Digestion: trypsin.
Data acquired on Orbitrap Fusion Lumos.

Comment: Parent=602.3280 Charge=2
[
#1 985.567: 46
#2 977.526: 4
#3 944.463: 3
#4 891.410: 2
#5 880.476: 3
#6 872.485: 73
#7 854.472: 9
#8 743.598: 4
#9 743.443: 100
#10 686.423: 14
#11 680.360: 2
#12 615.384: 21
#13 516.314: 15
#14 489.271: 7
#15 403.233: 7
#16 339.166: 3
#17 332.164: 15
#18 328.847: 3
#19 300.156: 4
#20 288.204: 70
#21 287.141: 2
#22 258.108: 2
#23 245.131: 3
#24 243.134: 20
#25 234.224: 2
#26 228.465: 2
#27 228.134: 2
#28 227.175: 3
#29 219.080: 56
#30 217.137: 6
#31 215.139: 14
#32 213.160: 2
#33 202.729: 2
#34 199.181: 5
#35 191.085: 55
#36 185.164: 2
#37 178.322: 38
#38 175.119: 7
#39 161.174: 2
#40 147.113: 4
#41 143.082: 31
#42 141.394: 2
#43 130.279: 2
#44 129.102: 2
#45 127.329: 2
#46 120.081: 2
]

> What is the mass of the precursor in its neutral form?
Computed: 1202.641 Da. Method: (m/z − 1.00728) × 2.

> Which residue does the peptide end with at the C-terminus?
Arginine (R).

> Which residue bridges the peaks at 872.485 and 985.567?
The residue matching the gap of 113.082 is leucine or isoleucine (L/I), residue mass 113.084.

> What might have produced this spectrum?
SMLEGAVLDIR
Chance of being right: 99%
Lower-ranked matches: none

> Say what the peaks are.
y(1) at 175.119, internal-VL-CO at 185.164, a(2) at 191.085, internal-VL at 213.160, internal-LE-CO at 215.139, internal-ML-CO at 217.137, b(2) at 219.080, internal-GAV at 228.134, internal-LE at 243.134, internal-ML at 245.131, internal-EGA at 258.108, y(2) at 288.204, internal-LEG at 300.156, b(3) at 332.164, y(3) at 403.233, y(4) at 516.314, y(5) at 615.384, y(6) at 686.423, y(7) at 743.443, y(8)-H2O at 854.472, y(8) at 872.485, y(9) at 985.567

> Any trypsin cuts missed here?
No missed sites.

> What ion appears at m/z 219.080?
The annotation at m/z 219.080 is b(2), which stands for the first 2 residues (SM), charge 1+.

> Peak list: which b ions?
b2 and b3.